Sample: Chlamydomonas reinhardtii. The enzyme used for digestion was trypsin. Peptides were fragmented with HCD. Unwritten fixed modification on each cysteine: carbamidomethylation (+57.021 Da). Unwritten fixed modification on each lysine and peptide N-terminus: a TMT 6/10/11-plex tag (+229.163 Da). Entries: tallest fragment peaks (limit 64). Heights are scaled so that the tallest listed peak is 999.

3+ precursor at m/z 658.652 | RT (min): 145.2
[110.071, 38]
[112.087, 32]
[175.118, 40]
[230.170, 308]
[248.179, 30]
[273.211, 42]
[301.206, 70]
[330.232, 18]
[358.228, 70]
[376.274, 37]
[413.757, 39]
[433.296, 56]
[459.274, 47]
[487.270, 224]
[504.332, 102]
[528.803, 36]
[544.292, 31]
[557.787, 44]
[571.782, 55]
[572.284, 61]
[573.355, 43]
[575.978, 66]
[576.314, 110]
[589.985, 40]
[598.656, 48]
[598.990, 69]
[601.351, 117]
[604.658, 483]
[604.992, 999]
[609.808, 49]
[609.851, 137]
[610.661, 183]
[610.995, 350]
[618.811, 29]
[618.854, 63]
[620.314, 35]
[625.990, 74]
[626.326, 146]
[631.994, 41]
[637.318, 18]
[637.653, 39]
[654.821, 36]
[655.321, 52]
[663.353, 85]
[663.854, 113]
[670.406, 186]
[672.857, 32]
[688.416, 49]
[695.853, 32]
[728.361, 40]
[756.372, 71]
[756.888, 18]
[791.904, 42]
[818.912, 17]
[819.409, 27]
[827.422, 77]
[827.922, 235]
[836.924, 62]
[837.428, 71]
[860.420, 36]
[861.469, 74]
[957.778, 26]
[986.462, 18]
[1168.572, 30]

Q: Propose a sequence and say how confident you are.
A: AADGM(ox)ETERPS(ph)AGK (0.85) / AADGM(ox)ET(ph)ERPSAGK (0.15)

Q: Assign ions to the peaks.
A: 230.170 is whole tag, 487.270 is b(3), 670.406 is y(5)-H3PO4, 626.326 is prec-H3PO4 3+ isotope, 504.332 is y(3), 625.990 is prec-H3PO4 3+, 756.372 is b(6)-CH4SO, 301.206 is b(1), 433.296 is y(2), 459.274 is a(3), 573.355 is y(4)-H3PO4, 273.211 is a(1), 413.757 is y(6)-H3PO4 2+, 637.653 is prec-CH4SO 3+ isotope, 376.274 is y(1), 528.803 is y(8)-H3PO4 2+, 112.087 is imm(R-NH3), 544.292 is b(4), 637.318 is prec-CH4SO 3+, 986.462 is b(8)-CH4SO

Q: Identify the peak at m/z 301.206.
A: m/z 301.206 corresponds to b(1), i.e. the first residue (A), charge 1+.

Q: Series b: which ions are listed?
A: b1, b3 and b4.